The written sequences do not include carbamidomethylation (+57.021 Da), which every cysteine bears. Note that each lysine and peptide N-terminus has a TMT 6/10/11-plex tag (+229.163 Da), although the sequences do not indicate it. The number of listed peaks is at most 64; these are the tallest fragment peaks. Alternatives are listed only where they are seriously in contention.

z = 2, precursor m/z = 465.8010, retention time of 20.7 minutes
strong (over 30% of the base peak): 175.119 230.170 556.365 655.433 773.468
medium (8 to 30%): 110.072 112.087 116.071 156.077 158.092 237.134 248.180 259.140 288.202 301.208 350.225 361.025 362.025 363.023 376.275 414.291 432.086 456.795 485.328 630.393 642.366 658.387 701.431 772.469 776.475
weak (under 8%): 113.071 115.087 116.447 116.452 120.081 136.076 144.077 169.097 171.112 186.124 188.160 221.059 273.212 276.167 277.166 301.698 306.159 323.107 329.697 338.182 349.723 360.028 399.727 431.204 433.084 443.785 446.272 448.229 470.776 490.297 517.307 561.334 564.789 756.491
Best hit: ALAAVTR (very strong)
Modified residues: only the fixed ones
Molecular formula: C38[13C]4H76N11[15N]O11
Calculated monoisotopic mass: 929.5861 Da
Backbone bonds with an ion: 6 of 6
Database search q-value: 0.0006
Measured neutral mass: 929.587 Da
Order not shown by the fragments: none
Identified fragments:
imm. R-NH3 112.087
y1-NH3 158.092
y1 175.119
tag ion 230.170
y2-NH3 259.140
a1 273.212
y2 276.167
b1 301.208
b2 414.291
y4 446.272
precursor-H2O^2 456.795
b3 485.328
y5 517.307
b4 556.365
y6 630.393
b5 655.433

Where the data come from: The sample analysed here came from Oceanidesulfovibrio marinus. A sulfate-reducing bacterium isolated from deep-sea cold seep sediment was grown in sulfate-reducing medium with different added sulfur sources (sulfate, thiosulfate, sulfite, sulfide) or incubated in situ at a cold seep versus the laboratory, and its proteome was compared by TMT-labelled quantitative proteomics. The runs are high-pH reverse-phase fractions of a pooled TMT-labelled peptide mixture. The digestion used trypsin. Instrument: Q Exactive Plus, HCD.